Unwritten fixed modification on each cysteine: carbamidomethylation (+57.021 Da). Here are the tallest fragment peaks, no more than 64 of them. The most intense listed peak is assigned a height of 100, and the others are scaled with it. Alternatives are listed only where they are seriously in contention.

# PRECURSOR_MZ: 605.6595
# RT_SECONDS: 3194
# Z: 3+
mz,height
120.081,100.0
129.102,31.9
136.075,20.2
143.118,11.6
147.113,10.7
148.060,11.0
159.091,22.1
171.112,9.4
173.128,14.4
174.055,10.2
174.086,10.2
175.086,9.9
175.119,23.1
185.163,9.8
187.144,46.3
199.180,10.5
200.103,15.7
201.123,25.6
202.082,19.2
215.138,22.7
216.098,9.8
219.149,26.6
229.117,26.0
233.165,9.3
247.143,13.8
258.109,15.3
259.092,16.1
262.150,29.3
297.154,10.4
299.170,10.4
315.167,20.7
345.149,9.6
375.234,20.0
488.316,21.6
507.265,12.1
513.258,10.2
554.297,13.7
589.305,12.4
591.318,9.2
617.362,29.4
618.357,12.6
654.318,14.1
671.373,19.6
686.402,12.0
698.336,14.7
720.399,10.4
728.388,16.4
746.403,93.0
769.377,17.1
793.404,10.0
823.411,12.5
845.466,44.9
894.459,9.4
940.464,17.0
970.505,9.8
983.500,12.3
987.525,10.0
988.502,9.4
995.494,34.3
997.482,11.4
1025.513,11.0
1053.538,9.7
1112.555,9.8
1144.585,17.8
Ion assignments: [(175.119, "y1"), (262.150, "y2"), (375.234, "y3"), (488.316, "y4"), (617.362, "y5"), (746.403, "y6"), (845.466, "y7"), (1144.585, "y10"), (202.082, "b2"), (315.167, "b3"), (671.373, "b7"), (728.388, "b8"), (970.505, "b10"), (297.154, "b3-H2O"), (554.297, "b6-H2O"), (174.086, "a2")]
Candidate peptides:
* NSLSGIVGNQVEELLSR	0.99
Modified residues: none; Elemental formula: C76H131N23O28; Precursor mass error: +1.8 ppm; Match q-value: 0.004

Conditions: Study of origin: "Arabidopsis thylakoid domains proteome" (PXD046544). The sample is from Arabidopsis thaliana. Sample conditions: strain: Col-0; genotype: wild type; material: thylakoid stroma lamellae fraction. Protease: trypsin. Instrument: Q Exactive, HCD.